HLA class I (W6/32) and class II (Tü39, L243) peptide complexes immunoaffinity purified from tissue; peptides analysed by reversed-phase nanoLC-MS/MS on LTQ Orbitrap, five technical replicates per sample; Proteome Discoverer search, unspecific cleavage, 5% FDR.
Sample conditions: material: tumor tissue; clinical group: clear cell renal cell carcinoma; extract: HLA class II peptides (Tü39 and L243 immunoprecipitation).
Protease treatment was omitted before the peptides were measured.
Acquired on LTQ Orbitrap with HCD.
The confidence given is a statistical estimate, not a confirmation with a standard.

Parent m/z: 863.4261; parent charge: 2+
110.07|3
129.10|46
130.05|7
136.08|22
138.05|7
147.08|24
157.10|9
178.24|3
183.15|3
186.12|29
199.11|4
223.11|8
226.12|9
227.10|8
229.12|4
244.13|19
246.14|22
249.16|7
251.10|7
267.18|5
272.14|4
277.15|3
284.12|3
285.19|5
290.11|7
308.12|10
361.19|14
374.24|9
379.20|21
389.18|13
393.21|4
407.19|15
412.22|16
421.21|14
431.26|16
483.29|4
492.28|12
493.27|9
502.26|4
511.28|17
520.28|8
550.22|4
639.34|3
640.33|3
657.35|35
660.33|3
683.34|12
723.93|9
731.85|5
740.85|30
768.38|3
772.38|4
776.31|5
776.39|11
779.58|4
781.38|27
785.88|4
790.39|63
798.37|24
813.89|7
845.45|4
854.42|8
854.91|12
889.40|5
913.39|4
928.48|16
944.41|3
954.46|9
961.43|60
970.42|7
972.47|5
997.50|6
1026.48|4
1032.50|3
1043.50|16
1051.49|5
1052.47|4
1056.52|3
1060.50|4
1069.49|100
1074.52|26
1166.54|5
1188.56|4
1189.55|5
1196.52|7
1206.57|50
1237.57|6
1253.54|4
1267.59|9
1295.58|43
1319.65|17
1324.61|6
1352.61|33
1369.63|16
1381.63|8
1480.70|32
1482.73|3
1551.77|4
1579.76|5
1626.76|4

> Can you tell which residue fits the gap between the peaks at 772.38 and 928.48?
Peak-to-peak difference 156.10; matches arginine (R), residue mass 156.10.

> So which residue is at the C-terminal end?
Glutamine (Q).

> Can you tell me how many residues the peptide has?
It has 15 residues.

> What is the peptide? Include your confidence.
1) VGSYIYDRDPEGKVQ | 0.99

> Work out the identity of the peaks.
m/z 1069.49: b9
m/z 790.39: b14^2
m/z 1206.57: y10
m/z 129.10: a2
m/z 1295.58: b11
m/z 657.35: y6
m/z 1352.61: b12
m/z 1480.70: b13
m/z 740.85: b13^2
m/z 186.12: int. GK
m/z 781.38: b14-H2O^2
m/z 798.37: b7
m/z 147.08: y1
m/z 136.08: immonium Y
m/z 246.14: y2
m/z 379.20: a4
m/z 244.13: b3
m/z 511.28: int. PEGKV
m/z 1319.65: y11
m/z 1043.50: y9
m/z 928.48: y8
m/z 412.22: int. PEGK
m/z 431.26: y4
m/z 407.19: b4
m/z 421.21: int. GSYI
m/z 389.18: b4-H2O
m/z 854.91: precursor-NH3^2
m/z 683.34: b6
m/z 492.28: a5
m/z 308.12: int. GSY
m/z 374.24: y3
m/z 157.10: b2
m/z 1267.59: a11
m/z 954.46: b8
m/z 226.12: b3-H2O
m/z 520.28: b5
m/z 854.42: precursor-H2O^2
m/z 227.10: int. PE
m/z 223.11: int. SY-CO
m/z 813.89: y14^2
m/z 290.11: int. GSY-H2O
m/z 130.05: y1-NH3
m/z 249.16: int. YI-CO
m/z 251.10: int. SY
m/z 1324.61: a12
m/z 285.19: int. GKV
m/z 1051.49: b9-H2O
m/z 1579.76: b14
m/z 1189.55: y10-NH3
m/z 1166.54: b10
m/z 731.85: b13-H2O^2
m/z 199.11: int. PE-CO
m/z 772.38: y7
m/z 229.12: y2-NH3
m/z 502.26: b5-H2O
m/z 1188.56: y10-H2O
m/z 1026.48: y9-NH3
m/z 1551.77: a14
m/z 1626.76: y14
m/z 550.22: int. YDRD
m/z 1052.47: b9-NH3
m/z 272.14: int. DR
m/z 277.15: int. YI
m/z 660.33: y11^2
m/z 640.33: y6-NH3
m/z 639.34: y6-H2O
m/z 1482.73: y12
m/z 284.12: int. PEG

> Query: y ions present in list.
y1, y2, y3, y4, y6, y7, y8, y9, y10, y11, y12 and y14.

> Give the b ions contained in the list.
b2, b3, b4, b5, b6, b7, b8, b9, b10, b11, b12, b13 and b14.

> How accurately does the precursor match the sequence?
By calculation the m/z is 863.4258, which means an error of +0.4 ppm.